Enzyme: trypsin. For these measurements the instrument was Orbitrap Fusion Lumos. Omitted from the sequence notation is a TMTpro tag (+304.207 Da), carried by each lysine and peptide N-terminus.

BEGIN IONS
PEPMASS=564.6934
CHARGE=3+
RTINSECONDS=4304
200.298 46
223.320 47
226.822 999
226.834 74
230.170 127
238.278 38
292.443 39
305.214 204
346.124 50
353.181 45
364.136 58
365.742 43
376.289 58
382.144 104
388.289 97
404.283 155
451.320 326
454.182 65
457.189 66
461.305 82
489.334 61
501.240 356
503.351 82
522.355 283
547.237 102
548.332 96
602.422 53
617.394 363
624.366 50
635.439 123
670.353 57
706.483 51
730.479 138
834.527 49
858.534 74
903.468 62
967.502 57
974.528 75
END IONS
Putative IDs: {"VVNLQQAIAK": "99%"}
Modifications: only the fixed ones | Chemical formula: C64[13C]14H136N16[15N]4O20 | Mass error: -0.4 ppm | Matched intensity: 39% | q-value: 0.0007 | Measured neutral mass: 1691.058 Da | Stretches of unproven order: none
Fragment annotation: 617.394: b3 | 451.320: y1 | 522.355: y2 | 305.214: whole tag | 404.283: b1 | 730.479: b4 | 635.439: y3 | 503.351: b2 | 858.534: b5 | 376.289: a1 | 706.483: y4 | 834.527: y5